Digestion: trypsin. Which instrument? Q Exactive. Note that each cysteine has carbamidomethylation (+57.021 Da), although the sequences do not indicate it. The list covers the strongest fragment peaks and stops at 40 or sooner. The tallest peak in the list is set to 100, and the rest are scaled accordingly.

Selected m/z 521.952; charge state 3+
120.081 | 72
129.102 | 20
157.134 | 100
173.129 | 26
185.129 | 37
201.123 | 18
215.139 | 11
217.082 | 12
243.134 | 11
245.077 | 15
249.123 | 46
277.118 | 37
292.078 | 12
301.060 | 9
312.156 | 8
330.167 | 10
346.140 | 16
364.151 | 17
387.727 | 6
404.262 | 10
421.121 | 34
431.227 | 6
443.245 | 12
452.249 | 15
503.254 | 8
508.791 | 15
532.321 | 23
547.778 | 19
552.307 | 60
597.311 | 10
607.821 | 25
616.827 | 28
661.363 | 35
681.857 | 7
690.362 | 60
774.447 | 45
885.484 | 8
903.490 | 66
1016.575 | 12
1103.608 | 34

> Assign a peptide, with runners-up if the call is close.
ALFESIELEQTKR
Confidence: 0.99

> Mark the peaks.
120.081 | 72 imm. F
129.102 | 20 none
157.134 | 100 a2
173.129 | 26 int. SI-CO
185.129 | 37 b2
201.123 | 18 int. SI
215.139 | 11 int. IE-CO
217.082 | 12 int. ES
243.134 | 11 int. IE
245.077 | 15 none
249.123 | 46 int. FE-CO
277.118 | 37 int. FE
292.078 | 12 none
301.060 | 9 none
312.156 | 8 int. ESI-H2O
330.167 | 10 int. ESI
346.140 | 16 int. FES-H2O
364.151 | 17 int. FES
387.727 | 6 y6²⁺
404.262 | 10 y3
421.121 | 34 none
431.227 | 6 none
443.245 | 12 y7-H2O²⁺
452.249 | 15 y7²⁺
503.254 | 8 none
508.791 | 15 y8²⁺
532.321 | 23 y4
547.778 | 19 none
552.307 | 60 y9²⁺
597.311 | 10 none
607.821 | 25 y10-H2O²⁺
616.827 | 28 y10²⁺
661.363 | 35 none
681.857 | 7 none
690.362 | 60 y11²⁺
774.447 | 45 y6
885.484 | 8 none
903.490 | 66 b8
1016.575 | 12 y8
1103.608 | 34 y9

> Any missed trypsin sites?
1 left uncut: after K12.

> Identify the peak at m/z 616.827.
m/z 616.827 is labelled y10²⁺, which refers to the last 10 residues (ESIELEQTKR), charge 2+.